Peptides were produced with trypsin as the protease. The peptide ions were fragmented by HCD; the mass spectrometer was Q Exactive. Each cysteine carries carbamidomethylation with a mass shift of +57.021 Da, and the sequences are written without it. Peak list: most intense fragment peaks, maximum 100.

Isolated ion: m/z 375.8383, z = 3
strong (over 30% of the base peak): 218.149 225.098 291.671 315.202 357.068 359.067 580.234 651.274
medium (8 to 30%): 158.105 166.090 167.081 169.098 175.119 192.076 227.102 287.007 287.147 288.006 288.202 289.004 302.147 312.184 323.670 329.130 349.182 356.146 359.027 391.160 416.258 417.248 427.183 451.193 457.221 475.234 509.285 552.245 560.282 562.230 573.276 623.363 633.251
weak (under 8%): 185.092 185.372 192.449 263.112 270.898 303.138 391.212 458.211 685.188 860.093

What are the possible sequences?
SHPEEACPAK
How sure: firm, 99%
Alternatives: none

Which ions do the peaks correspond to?
- y3, 315.20
- b2, 225.10
- y2, 218.15
- b5, 580.23
- b6, 651.27
- int PEE, 356.15
- int PEEA, 427.18
- y4, 475.23
- b4, 451.19
- y3++, 158.11
- y4-H2O, 457.22
- int ACP, 329.13
- b5-H2O, 562.23

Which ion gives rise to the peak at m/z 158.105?
The identity of the m/z 158.105 peak is y3++: the last 3 residues (PAK), charge 2+.

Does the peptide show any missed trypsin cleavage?
Zero.

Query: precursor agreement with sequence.
By calculation the m/z is 375.8380, which means an error of +0.9 ppm.